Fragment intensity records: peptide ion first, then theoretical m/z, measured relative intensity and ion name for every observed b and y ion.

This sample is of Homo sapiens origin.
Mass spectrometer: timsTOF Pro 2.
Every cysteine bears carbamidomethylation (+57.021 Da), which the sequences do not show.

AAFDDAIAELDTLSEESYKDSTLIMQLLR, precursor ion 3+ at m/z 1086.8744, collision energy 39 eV
290.15  36 b3
401.29  31 y3
405.18  57 b4
520.20  66 b5
529.35  39 y4
591.24  86 b6
660.39  32 y5
704.33  100 b7
773.47  43 y6
775.36  37 b8
784.43  8 y13^2+
904.40  39 b9
913.47  42 y15^2+
956.99  79 y16^2+
987.60  19 y8
1013.53  33 y17^2+
1017.49  29 b10
1064.05  18 y18^2+
1074.63  58 y9
1121.57  57 y19^2+
1136.51  20 b21^2+
1178.11  10 y20^2+
1189.66  33 y10
1233.56  17 b12
1242.63  27 y21^2+
1278.15  87 y22^2+
1317.76  10 y11
1334.69  20 y23^2+
1346.65  21 b13
1370.21  60 y24^2+
1427.72  21 y25^2+
1485.24  31 y26^2+
1486.21  23 b27^2+
1558.77  44 y27^2+

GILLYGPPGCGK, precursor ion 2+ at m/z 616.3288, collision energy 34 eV
284.20  46 b3
364.16  30 y3
421.19  22 y4
518.24  51 y5
615.29  100 y6
617.37  14 b6
672.31  62 y7
714.42  14 b7
835.38  37 y8
948.46  24 y9

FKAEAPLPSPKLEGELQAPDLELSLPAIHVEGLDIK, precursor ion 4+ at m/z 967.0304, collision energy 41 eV
260.20  76 y2
276.17  50 b2
476.25  49 b4
512.30  57 y9^2+
547.29  50 b5
596.34  62 y11^2+
674.37  35 y6
757.42  34 b7
910.50  78 y8
918.50  32 b17^2+
954.02  100 b18^2+
980.04  38 y18^2+
1015.56  42 y19^2+
1038.56  58 b10
1060.06  68 b20^2+
1079.59  35 y20^2+
1116.60  92 b21^2+
1181.12  16 b22^2+
1191.67  57 y11
1337.72  78 b25^2+